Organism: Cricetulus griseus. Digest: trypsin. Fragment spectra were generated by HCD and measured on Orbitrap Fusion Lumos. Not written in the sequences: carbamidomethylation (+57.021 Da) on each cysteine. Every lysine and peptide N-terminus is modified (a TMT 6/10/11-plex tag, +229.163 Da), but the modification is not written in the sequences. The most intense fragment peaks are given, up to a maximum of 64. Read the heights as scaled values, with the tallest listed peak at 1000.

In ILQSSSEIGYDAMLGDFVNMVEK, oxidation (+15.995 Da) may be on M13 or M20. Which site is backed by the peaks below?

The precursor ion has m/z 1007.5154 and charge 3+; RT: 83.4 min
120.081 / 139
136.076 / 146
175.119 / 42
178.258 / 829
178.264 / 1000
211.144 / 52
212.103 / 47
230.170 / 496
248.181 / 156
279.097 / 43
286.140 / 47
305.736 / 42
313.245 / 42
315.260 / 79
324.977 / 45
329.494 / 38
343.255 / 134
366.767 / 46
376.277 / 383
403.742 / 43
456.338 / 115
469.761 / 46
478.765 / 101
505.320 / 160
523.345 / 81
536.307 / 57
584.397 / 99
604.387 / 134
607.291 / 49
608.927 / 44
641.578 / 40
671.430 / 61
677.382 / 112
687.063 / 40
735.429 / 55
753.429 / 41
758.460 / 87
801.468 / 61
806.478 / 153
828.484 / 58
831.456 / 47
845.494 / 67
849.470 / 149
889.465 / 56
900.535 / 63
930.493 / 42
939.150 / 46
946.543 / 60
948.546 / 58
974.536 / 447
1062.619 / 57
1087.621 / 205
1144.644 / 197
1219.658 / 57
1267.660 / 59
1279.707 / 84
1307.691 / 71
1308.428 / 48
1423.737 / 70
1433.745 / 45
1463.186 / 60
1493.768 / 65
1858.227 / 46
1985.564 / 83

Modification at M13 explains y5 at 849.470, y6 at 948.546 and y9 at 1267.660; modification at M20 does not. The modification is placed on M13, which gives ILQSSSEIGYDAM[Oxidation]LGDFVNMVEK.

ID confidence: 99%
Peak assignments:
120.081: imm. F
136.076: imm. Y
230.170: intact tag
286.140: internal-LGD
315.260: a1
343.255: b1
376.277: y1
456.338: b2
505.320: y2
584.397: b3
604.387: y3
671.430: b4
735.429: y4
758.460: b5
831.456: y5-H2O
845.494: b6
849.470: y5
946.543: a7
948.546: y6
974.536: b7
1087.621: b8
1144.644: b9
1267.660: y9
1493.768: b12